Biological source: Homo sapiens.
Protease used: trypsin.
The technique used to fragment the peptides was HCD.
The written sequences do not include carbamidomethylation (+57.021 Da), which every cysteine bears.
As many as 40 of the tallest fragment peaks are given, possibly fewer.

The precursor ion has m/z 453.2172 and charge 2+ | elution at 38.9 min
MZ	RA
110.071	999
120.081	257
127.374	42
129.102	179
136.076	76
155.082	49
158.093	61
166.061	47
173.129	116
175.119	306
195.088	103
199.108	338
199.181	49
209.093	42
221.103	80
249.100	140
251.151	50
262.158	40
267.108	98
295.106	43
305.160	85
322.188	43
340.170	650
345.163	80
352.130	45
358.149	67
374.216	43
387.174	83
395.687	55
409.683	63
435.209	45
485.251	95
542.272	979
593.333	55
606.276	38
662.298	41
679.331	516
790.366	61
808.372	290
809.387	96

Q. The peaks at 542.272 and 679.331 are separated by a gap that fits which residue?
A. A gap of 137.059 fits histidine (H), residue mass 137.059.

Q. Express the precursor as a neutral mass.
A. 904.420 Da, obtained as 2 × (m/z − 1.00728).

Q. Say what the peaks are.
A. 175.119 [y1 +R], 322.188 [y2 +F], 485.251 [y3 +Y], 542.272 [y4 +G], 679.331 [y5 +H], 340.170 [y5^2+], 808.372 [y6 +E], 158.093 [y1-NH3], 305.160 [y2-NH3], 790.366 [y6-H2O], 395.687 [y6-H2O^2+], 209.093 [b2-H2O], 199.108 [a2], 195.088 [internal HG], 249.100 [internal EH-H2O], 267.108 [internal EH], 358.149 [internal HGY], 110.071 [Imm-H], 120.081 [Imm-F], 136.076 [Imm-Y]

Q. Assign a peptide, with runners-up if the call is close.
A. PEHGYFR
Probability correct: 99%
Could also be: none in contention

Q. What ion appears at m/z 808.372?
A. Ion y6 is the peak at m/z 808.372: the last 6 residues (EHGYFR), charge 1+.

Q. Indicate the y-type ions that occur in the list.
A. y1, y2, y3, y4, y5 and y6.

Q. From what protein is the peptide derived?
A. Multimerin-2 (MMRN2, Q9H8L6), residues 857 to 863.

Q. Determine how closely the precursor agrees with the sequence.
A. The calculated m/z is 453.2169, so the error is +0.8 ppm.